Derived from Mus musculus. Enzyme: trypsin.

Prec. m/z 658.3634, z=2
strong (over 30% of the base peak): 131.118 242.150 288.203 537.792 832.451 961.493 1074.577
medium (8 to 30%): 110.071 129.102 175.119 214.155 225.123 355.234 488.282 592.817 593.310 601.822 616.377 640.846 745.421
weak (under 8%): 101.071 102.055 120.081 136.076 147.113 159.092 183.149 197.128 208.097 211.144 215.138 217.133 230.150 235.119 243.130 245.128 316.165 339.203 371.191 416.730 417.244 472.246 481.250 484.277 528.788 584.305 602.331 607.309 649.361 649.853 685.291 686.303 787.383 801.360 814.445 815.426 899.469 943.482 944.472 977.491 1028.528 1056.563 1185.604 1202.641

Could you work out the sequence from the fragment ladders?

For the precursor at m/z 658.3634 in charge state 2+, the neutral mass is 1314.712 Da.

Series: y; read from: C-terminus; start: water plus a proton (19.018):
y1 175.119: +156.101 = R
y2 288.203: +113.084 = L/I
y3 417.244: +129.041 = E
y4 488.282: +71.038 = A
y5 616.377: +128.095 = K
y6 745.421: +129.044 = E
y7 832.451: +87.030 = S
y8 961.493: +129.042 = E
y9 1074.577: +113.084 = L/I
y10 1202.641: +128.064 = Q
Last y ion to whole peptide (MH+): 113.08 = L/I

b-ion ladder, read starting at the N-terminus, from a single proton (1.007):
b2 242.150: +241.143 = possibly L/I + Q (order not shown)
b3 355.234: +113.084 = L/I
b4 484.277: +129.043 = E
b(n) 1028.528: +544.251 = a gap that this step does not resolve
Step from the last b ion to MH+ less water: 269.18 = possibly L/I + R (order not shown)

Peptide matched to the spectrum: LQIESEKAELR, computed mass 1314.714 Da. The mass differences alone cannot distinguish L from I.

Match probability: 99%
Fragment annotation: {"175.119": "y1+", "288.203": "y2+", "417.244": "y3+", "488.282": "y4+", "616.377": "y5+", "745.421": "y6+", "832.451": "y7+", "416.730": "y7++", "961.493": "y8+", "481.250": "y8++", "1074.577": "y9+", "537.792": "y9++", "1202.641": "y10+", "601.822": "y10++", "242.150": "b2+", "355.234": "b3+", "484.277": "b4+", "1028.528": "b9+", "814.445": "y7-H2O+", "815.426": "y7-NH3+", "943.482": "y8-H2O+", "944.472": "y8-NH3+", "472.246": "y8-H2O++", "1056.563": "y9-H2O+", "528.788": "y9-H2O++", "1185.604": "y10-NH3+", "592.817": "y10-H2O++", "593.310": "y10-NH3++", "225.123": "b2-NH3+", "214.155": "a2+", "649.361": "parent-H2O++", "649.853": "parent-NH3++", "371.191": "internal QIE", "101.071": "imm(Q)", "102.055": "imm(E)"}